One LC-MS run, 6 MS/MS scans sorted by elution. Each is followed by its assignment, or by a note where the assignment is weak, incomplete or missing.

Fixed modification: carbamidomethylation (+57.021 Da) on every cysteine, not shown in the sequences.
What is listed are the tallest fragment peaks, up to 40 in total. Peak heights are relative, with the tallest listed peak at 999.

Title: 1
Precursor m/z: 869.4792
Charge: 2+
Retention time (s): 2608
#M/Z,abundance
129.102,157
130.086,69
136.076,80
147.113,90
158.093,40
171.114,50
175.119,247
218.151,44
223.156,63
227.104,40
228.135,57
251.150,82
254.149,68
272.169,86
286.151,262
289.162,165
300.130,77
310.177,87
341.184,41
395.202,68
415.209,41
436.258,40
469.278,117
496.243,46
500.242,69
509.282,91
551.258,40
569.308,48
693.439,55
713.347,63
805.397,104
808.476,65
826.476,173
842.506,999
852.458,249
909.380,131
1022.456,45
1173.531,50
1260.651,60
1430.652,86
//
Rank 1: KVHILQQDTLNTEAK - 60%
Ions assigned: 147.11 y1 | 218.15 y2 | 1260.65 y11 | 129.10 y1-H2O | 130.09 y1-NH3

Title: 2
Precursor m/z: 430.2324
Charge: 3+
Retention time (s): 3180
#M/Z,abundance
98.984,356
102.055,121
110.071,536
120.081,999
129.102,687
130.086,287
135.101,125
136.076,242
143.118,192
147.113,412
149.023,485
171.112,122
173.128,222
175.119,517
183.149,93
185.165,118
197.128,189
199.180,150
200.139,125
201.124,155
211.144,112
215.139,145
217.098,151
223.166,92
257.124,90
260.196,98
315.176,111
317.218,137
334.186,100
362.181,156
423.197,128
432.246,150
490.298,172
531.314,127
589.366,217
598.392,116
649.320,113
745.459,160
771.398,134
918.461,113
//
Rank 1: KIEFPMPDRR - 90%
Ions assigned: 175.12 y1 | 771.40 y6 | 918.46 y7 | 102.06 imm(E) | 120.08 imm(F)

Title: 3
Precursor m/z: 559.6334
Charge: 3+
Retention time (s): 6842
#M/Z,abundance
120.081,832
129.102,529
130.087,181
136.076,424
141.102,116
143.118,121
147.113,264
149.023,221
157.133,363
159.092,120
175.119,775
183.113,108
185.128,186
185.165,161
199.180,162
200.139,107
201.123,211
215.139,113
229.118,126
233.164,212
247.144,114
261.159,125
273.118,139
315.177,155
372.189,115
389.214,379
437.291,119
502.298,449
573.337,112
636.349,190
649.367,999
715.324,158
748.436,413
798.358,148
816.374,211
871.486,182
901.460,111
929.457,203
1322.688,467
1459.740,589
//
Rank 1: KIEDNDTLVFIVDR - 99%
Ions assigned: 175.12 y1 | 389.21 y3 | 502.30 y4 | 649.37 y5 | 748.44 y6 | 715.32 b6 | 816.37 b7 | 929.46 b8 | 273.12 y2-NH3 | 372.19 y3-NH3 | 798.36 b7-H2O | 901.46 a8 | 215.14 internal TL | 233.16 internal FI-CO | 247.14 internal VF | 261.16 internal FI | 120.08 imm(F)

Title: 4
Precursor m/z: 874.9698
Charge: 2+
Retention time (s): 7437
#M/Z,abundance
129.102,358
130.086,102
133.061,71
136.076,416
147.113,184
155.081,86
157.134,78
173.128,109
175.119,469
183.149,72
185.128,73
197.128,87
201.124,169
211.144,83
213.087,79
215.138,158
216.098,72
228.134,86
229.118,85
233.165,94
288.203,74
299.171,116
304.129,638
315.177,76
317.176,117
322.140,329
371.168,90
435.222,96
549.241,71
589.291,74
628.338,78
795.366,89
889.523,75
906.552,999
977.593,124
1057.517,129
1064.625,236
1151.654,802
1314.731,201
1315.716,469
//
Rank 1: SSFLYSSAPGLLTIHR - 90%
Ions assigned: 175.12 y1 | 906.55 y8 | 977.59 y9 | 1064.63 y10 | 1151.65 y11 | 1314.73 y12 | 322.14 b3 | 435.22 b4 | 889.52 y8-NH3 | 304.13 b3-H2O | 155.08 internal PG | 197.13 internal LT-H2O | 215.14 internal LT | 136.08 imm(Y)

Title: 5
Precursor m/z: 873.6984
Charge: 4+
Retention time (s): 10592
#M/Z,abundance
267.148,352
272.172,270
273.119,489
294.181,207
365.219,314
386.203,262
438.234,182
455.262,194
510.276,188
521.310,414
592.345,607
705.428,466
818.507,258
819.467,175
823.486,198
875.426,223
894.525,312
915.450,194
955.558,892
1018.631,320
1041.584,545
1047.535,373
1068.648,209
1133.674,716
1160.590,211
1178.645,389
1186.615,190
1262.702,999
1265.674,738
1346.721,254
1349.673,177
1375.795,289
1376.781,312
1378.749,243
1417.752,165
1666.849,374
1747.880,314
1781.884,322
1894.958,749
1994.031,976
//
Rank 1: AVGNIVTGSDQQTQVVLDCGALSHFASLLTHPR - 90%
Ions assigned: 272.17 y2 | 510.28 y4 | 823.49 y7 | 894.53 y8 | 1041.58 y9 | 1178.65 y10 | 1265.67 y11 | 1378.75 y12 | 1666.85 y15 | 1781.88 y16 | 1894.96 y17 | 1994.03 y18 | 455.26 b5 | 438.23 b5-NH3

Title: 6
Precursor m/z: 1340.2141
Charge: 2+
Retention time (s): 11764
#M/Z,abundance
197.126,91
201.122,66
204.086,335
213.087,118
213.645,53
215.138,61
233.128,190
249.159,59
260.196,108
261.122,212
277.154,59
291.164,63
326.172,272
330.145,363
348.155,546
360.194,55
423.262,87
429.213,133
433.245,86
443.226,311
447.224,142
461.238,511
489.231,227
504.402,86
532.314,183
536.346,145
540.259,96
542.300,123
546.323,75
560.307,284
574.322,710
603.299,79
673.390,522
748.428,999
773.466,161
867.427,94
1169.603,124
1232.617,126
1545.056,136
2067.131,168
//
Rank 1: VPYSLLVTSSDVIHSFSVPDLYIK - 90%
Ions assigned: 260.20 y2 | 423.26 y3 | 536.35 y4 | 748.43 y6 | 197.13 b2 | 360.19 b3 | 447.22 b4 | 560.31 b5 | 673.39 b6 | 429.21 b4-H2O | 542.30 b5-H2O | 532.31 a5 | 326.17 internal PDL | 330.15 internal PYS-H2O | 348.16 internal PYS | 461.24 internal PYSL | 489.23 internal PDLY | 574.32 internal PYSLL

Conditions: The sample is from Schistosoma mansoni. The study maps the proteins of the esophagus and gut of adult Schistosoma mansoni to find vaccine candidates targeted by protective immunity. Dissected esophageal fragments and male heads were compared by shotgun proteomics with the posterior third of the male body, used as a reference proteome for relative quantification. Sample conditions: material: male head; time: adult, 45 days after mouse infection; sex: male. Protein cleavage by trypsin.